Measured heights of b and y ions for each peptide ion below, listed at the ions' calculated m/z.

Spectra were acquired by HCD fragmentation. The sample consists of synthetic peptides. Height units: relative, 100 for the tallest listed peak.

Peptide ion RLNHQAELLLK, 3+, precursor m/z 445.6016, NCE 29
147.113 : 42 y1;
260.197 : 21 y2;
261.151 : 15 b4(2+);
270.192 : 1 b2;
325.180 : 45 b5(2+);
360.699 : 18 b6(2+);
373.281 : 10 y3;
384.235 : 25 b3;
407.755 : 2 y7(2+);
425.220 : 100 b7(2+);
476.285 : 5 y8(2+);
481.762 : 95 b8(2+);
486.365 : 9 y4;
521.294 : 49 b4;
533.306 : 1 y9(2+);
538.304 : 19 b9(2+);
594.846 : 2 b10(2+);
615.408 : 11 y5;
649.353 : 4 b5;
686.445 : 36 y6;
720.390 : 1 b6;
814.503 : 11 y7;
849.433 : 9 b7;
962.517 : 11 b8;
1075.601 : 7 b9

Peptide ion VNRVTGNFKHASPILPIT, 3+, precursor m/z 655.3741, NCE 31
120.066 : 7 y1;
233.150 : 4 y2;
330.202 : 44 y3;
370.220 : 2 b3;
443.286 : 3 y4;
469.288 : 1 b4;
570.336 : 2 b5;
577.315 : 2 b10(2+);
612.833 : 4 b11(2+);
656.349 : 26 b12(2+);
669.382 : 2 y12(2+);
704.876 : 8 b13(2+);
741.400 : 2 b7;
748.417 : 4 y14(2+);
761.418 : 30 b14(2+);
817.960 : 100 b15(2+);
866.486 : 2 b16(2+);
888.469 : 3 b8;
923.028 : 3 b17(2+);
1016.564 : 3 b9;
1311.692 : 1 b12

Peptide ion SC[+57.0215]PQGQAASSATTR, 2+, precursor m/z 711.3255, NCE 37
175.119 : 9 y1;
248.070 : 22 b2;
276.167 : 4 y2;
377.214 : 4 y3;
448.251 : 5 y4;
473.181 : 1 b4;
535.283 : 11 y5;
539.268 : 2 y11(2+);
587.794 : 35 y12(2+);
622.315 : 30 y6;
693.353 : 38 y7;
764.390 : 53 y8;
892.448 : 18 y9;
949.470 : 100 y10;
1077.528 : 18 y11;
1174.581 : 55 y12

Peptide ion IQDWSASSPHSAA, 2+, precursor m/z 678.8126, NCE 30
161.092 : 3 y2;
242.150 : 91 b2;
357.177 : 71 b3;
385.183 : 17 y4;
482.236 : 63 y5;
543.256 : 4 b4;
569.268 : 21 y6;
622.271 : 6 y12(2+);
656.300 : 36 y7;
727.337 : 36 y8;
814.369 : 68 y9;
1000.448 : 44 y10;
1115.475 : 100 y11

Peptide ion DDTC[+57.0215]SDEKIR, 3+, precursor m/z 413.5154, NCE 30
175.119 : 50 y1;
208.653 : 3 y3(2+);
231.061 : 36 b2;
273.174 : 26 y4(2+);
288.203 : 36 y2;
330.687 : 11 y5(2+);
332.109 : 4 b3;
374.203 : 44 y6(2+);
416.298 : 21 y3;
454.219 : 100 y7(2+);
492.139 : 2 b4;
504.743 : 63 y8(2+);
545.341 : 22 y4;
562.256 : 13 y9(2+);
660.367 : 24 y5;
747.400 : 79 y6;
907.430 : 9 y7

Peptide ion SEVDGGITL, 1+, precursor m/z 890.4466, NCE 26
217.082 : 19 b2;
233.150 : 20 y2;
316.150 : 12 b3;
346.234 : 4 y3;
403.255 : 1 y4;
431.177 : 18 b4;
460.277 : 8 y5;
488.199 : 8 b5;
545.220 : 80 b6;
575.304 : 11 y6;
658.304 : 100 b7;
674.372 : 12 y7;
759.352 : 49 b8

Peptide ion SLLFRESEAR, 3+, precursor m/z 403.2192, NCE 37
175.119 : 40 y1;
201.123 : 19 b2;
246.156 : 77 y2;
374.191 : 8 y6(2+);
375.199 : 3 y3;
447.725 : 45 y7(2+);
462.231 : 18 y4;
504.267 : 100 y8(2+);
560.809 : 5 y9(2+);
591.273 : 30 y5

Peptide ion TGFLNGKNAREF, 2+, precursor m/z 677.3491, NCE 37
159.076 : 24 b2;
166.086 : 5 y1;
306.145 : 69 b3;
382.706 : 3 y6(2+);
411.217 : 6 y7(2+);
419.229 : 3 b4;
451.230 : 10 y3;
468.238 : 12 y8(2+);
522.267 : 18 y4;
524.780 : 10 y9(2+);
530.288 : 3 b10(2+);
590.293 : 2 b6;
598.315 : 4 y10(2+);
626.825 : 4 y11(2+);
636.310 : 44 y5;
764.405 : 16 y6;
821.426 : 63 y7;
935.469 : 100 y8;
1048.553 : 38 y9;
1195.622 : 3 y10

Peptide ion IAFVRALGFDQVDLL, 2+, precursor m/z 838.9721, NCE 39
132.102 : 6 y1;
185.128 : 31 b2;
245.186 : 15 y2;
332.197 : 15 b3;
431.265 : 2 b4;
545.806 : 1 b10(2+);
587.366 : 28 b5;
658.404 : 18 b6;
771.488 : 28 b7;
828.509 : 22 b8;
975.577 : 18 b9;
1090.604 : 100 b10;
1218.663 : 27 b11;
1246.679 : 2 y11;
1317.731 : 2 b12;
1345.747 : 2 y12;
1432.758 : 36 b13;
1492.816 : 2 y13

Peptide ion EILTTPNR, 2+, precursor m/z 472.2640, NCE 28
175.119 : 3 y1;
243.134 : 35 b2;
244.135 : 5 y4(2+);
289.162 : 1 y2;
294.659 : 1 y5(2+);
351.201 : 3 y6(2+);
356.218 : 4 b3;
386.215 : 62 y3;
457.266 : 2 b4;
487.262 : 59 y4;
588.310 : 100 y5;
701.394 : 97 y6;
814.478 : 1 y7

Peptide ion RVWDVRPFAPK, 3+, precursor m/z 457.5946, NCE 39
147.113 : 17 y1;
244.166 : 30 y2;
256.177 : 12 b2;
315.203 : 3 y3;
406.730 : 19 b6(2+);
407.750 : 11 y7(2+);
442.256 : 7 b3;
455.256 : 6 b7(2+);
528.791 : 25 b8(2+);
557.283 : 100 b4;
559.324 : 4 y5;
564.309 : 14 b9(2+);
656.352 : 5 b5;
1056.574 : 2 b8

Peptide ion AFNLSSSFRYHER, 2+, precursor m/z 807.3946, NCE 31
175.119 : 100 y1;
219.113 : 23 b2;
304.162 : 10 y2;
333.156 : 54 b3;
441.220 : 12 y3;
446.240 : 9 b4;
454.230 : 4 y6(2+);
497.746 : 4 y7(2+);
533.272 : 6 b5;
541.262 : 7 y8(2+);
584.778 : 5 y9(2+);
604.284 : 21 y4;
641.320 : 7 y10(2+);
655.817 : 4 b11(2+);
698.342 : 11 y11(2+);
720.339 : 6 b12(2+);
771.876 : 8 y12(2+);
907.453 : 3 y6;
1010.505 : 10 b9;
1081.517 : 4 y8;
1168.549 : 5 y9;
1173.569 : 7 b10;
1310.628 : 13 b11;
1395.676 : 4 y11;
1439.670 : 30 b12

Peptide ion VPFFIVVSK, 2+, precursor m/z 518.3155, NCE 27
147.113 : 1 y1;
197.128 : 7 b2;
234.145 : 3 y2;
333.213 : 2 y3;
344.197 : 2 b3;
420.255 : 2 y7(2+);
432.282 : 3 y4;
468.781 : 100 y8(2+);
545.366 : 5 y5;
604.349 : 2 b5;
692.434 : 12 y6;
703.418 : 2 b6;
839.503 : 15 y7;
936.555 : 7 y8

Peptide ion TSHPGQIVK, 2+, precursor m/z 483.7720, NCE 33
147.113 : 26 y1;
189.087 : 4 b2;
244.166 : 1 y4(2+);
246.181 : 10 y2;
304.643 : 3 b6(2+);
321.203 : 3 y6(2+);
326.146 : 23 b3;
359.265 : 4 y3;
389.732 : 25 y7(2+);
433.248 : 3 y8(2+);
487.324 : 1 y4;
544.345 : 9 y5;
608.279 : 22 b6;
641.398 : 100 y6;
721.363 : 20 b7;
778.457 : 5 y7;
820.431 : 5 b8